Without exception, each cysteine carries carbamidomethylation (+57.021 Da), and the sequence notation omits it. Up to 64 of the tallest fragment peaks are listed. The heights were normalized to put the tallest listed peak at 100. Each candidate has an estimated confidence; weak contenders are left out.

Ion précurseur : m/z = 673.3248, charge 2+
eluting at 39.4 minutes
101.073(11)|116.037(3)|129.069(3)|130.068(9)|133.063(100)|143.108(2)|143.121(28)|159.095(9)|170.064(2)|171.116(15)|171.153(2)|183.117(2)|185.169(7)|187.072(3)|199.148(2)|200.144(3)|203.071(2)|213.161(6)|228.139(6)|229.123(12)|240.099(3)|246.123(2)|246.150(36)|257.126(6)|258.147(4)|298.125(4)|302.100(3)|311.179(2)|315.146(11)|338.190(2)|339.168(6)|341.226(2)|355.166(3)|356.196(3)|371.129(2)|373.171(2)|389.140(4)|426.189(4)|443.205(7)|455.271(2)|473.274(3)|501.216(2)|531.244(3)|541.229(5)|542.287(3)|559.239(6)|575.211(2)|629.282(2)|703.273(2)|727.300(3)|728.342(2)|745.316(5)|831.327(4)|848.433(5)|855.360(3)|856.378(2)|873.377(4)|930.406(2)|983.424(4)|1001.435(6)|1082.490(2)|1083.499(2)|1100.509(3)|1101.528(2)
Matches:
1. GLSDGEWQQVLN - very high
Modified residues: none
Molecular formula: C58H88N16O21
Precursor error: +3.0 ppm
Cleavages seen: 8 of 11
Organism: Equus caballus
Observed mass: 1344.635 Da
Peptide ends: one end was not made by the enzyme
Stretches of unproven order: G1-S3, G5-E6
Fragment annotation: y1+ 133.06 | a2+ 143.12 | internal-WQ 315.15 | internal-WQQ 443.21 | b9+ 1001.44 | internal-QQ 257.13 | internal-VL 213.16 | b6+ 559.24 | b6-H2O+ 541.23 | b7+ 745.32 | b8+ 873.38 | b3+ 258.15 | b9-H2O+ 983.42 | internal-GE 187.07 | y4+ 473.27 | b8-H2O+ 855.36 | b10+ 1100.51 | b7-H2O+ 727.30 | internal-DGE 302.10 | b4-H2O+ 355.17 | internal-QQV 356.20 | a6+ 531.24 | b10-H2O+ 13C 1083.50 | b4+ 373.17 | b10-H2O+ 1082.49

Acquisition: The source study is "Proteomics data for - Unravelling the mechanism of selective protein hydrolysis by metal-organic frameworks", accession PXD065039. The sample is from Bos taurus. Recorded for this sample: material: purified myoglobin; treatment: UiO-66 hydrolysis. Proteins were proteolysed with trypsin. The spectra were recorded on Q Exactive HF.